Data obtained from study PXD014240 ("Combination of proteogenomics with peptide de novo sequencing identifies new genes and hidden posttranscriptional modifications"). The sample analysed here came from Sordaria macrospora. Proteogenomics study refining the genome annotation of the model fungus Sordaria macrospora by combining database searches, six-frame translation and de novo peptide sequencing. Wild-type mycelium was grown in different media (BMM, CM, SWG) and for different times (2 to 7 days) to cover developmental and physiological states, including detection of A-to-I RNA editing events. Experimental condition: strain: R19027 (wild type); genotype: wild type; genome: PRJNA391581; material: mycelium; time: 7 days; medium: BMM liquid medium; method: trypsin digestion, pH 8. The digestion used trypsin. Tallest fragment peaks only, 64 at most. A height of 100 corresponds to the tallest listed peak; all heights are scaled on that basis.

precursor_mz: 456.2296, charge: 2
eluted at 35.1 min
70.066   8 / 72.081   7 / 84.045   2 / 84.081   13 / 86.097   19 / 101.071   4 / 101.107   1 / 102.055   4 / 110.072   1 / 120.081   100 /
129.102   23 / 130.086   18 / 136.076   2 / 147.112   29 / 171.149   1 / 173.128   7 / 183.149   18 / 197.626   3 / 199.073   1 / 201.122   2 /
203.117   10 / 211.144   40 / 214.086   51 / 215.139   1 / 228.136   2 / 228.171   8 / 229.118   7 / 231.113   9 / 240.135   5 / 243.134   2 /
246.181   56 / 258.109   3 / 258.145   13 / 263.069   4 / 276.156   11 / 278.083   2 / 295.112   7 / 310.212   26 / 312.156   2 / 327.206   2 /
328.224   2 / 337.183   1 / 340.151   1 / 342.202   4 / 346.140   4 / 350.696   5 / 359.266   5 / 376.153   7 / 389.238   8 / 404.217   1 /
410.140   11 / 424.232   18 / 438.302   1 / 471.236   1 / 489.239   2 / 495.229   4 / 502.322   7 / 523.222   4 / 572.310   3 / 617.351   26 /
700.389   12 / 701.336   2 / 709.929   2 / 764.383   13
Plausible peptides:
1. FM[Oxidation]DLLEK - very strong
Calculated mass: 910.4470 Da
Protein: Galactokinase (SMACR_03772, A0A8S8ZGU7)
Protein positions: 401-407
Organism: Sordaria macrospora
Precursor neutral mass: 910.445 Da
Order taken from the database: none
Marked peaks:
70.066   8 <none> / 72.081   7 <none> / 84.045   2 <imm. E-H2O> / 84.081   13 <imm. K-NH3> / 86.097   19 <imm. L/I> / 101.071   4 <none> / 101.107   1 <imm. K> / 102.055   4 <imm. E> / 110.072   1 <none> / 120.081   100 <imm. F> /
129.102   23 <y1-H2O+> / 130.086   18 <y1-NH3+> / 136.076   2 <none> / 147.112   29 <y1+> / 171.149   1 <none> / 173.128   7 <none> / 183.149   18 <none> / 197.626   3 <none> / 199.073   1 <none> / 201.122   2 <none> /
203.117   10 <none> / 211.144   40 <none> / 214.086   51 <none> / 215.139   1 <none> / 228.136   2 <none> / 228.171   8 <none> / 229.118   7 <none> / 231.113   9 <b2-CH4SO+> / 240.135   5 <none> / 243.134   2 <none> /
246.181   56 <none> / 258.109   3 <none> / 258.145   13 <y2-H2O+> / 263.069   4 <none> / 276.156   11 <y2+> / 278.083   2 <none> / 295.112   7 <b2+> / 310.212   26 <none> / 312.156   2 <none> / 327.206   2 <none> /
328.224   2 <none> / 337.183   1 <none> / 340.151   1 <none> / 342.202   4 <int DLL> / 346.140   4 <b3-CH4SO+> / 350.696   5 <none> / 359.266   5 <none> / 376.153   7 <int M[Oxidation]DL> / 389.238   8 <y3+> / 404.217   1 <none> /
410.140   11 <b3+> / 424.232   18 <p-CH4SO++> / 438.302   1 <none> / 471.236   1 <none> / 489.239   2 <int M[Oxidation]DLL> / 495.229   4 <a4+> / 502.322   7 <y4+> / 523.222   4 <b4+> / 572.310   3 <b5-CH4SO+> / 617.351   26 <y5+> /
700.389   12 <y6-CH4SO+> / 701.336   2 <none> / 709.929   2 <none> / 764.383   13 <y6+>